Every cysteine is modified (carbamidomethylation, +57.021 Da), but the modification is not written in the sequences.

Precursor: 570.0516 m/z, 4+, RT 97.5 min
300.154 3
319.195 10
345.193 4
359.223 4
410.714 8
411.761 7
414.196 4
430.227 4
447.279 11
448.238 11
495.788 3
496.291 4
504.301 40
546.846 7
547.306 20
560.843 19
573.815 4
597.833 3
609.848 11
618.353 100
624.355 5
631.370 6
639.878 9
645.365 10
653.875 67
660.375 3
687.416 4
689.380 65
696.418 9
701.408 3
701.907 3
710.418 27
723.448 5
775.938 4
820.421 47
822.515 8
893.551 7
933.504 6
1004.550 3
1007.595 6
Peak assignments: y3 +TAK 319.195 | y4 +E 448.238 | y5 +V 547.306 | y7 +AA 689.380 | y7(2+) 345.193 | y8 +M 820.421 | y8(2+) 410.714 | y9 +L 933.504 | b6 723.448 | b7 +V 822.515 | b7(2+) 411.761 | b8 +A 893.551 | b8(2+) 447.279 | b9 +N 1007.595 | b9(2+) 504.301 | b10(2+) +L 560.843 | y4-H2O 430.227 | b9-NH3(2+) 495.788 | int. AVE 300.154
Assignment: KVRPELVANLDALMAAVETAK with a calcium ion in place of two protons (+37.947 Da) (unlocalised), 90%
Protein match: Phage particle protein (gp48, A9J7E5)
Species: Pseudomonas phage

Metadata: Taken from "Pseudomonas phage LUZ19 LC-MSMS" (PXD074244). Organism: Pseudomonas phage LUZ19. The protein sample was treated with trypsin for digestion. For these measurements the instrument was impact II.